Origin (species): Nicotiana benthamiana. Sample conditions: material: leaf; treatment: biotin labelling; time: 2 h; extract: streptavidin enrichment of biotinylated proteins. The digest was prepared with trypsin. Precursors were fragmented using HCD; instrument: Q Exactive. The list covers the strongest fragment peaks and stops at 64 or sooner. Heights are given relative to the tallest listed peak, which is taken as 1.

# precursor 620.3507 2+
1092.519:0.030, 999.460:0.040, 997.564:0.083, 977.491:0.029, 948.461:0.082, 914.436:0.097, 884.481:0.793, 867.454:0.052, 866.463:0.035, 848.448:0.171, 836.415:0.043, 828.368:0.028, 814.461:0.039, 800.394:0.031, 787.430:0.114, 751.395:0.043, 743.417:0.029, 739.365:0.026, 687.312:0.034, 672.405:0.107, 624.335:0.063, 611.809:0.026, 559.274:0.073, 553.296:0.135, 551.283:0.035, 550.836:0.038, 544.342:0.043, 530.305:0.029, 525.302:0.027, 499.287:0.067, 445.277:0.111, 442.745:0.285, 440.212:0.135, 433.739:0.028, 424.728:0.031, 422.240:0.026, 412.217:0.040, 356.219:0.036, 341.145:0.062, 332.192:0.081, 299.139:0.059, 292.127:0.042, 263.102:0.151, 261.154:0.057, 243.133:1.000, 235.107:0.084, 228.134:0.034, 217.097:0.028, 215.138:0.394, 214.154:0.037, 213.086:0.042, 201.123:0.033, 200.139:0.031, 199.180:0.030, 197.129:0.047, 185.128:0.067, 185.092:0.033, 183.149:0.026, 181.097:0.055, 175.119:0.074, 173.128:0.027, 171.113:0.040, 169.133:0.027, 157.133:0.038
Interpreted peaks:
y2: 261.154
y3: 332.192
y4: 445.277
y5: 544.342
y7: 672.405
y8: 787.430
y9: 884.481
y9 2+: 442.745
y10: 997.564
y10 2+: 499.287
b2: 243.133
b3: 356.219
y9-H2O: 866.463
y9-NH3: 867.454
y9-H2O 2+: 433.739
a2: 215.138
internal IA-CO: 157.133
internal AV: 171.113
internal PD-CO: 185.092
internal IA: 185.128
internal PD: 213.086
internal GAV: 228.134
internal PDGA: 341.145
internal PDGAV: 440.212
internal PDGAVI: 553.296
Peptide call: LEIPDGAVIANK - 70% or LEIPDGAVLANK - 30%
Leucine and isoleucine cannot be told apart here.
Neutral mass: 1238.687 Da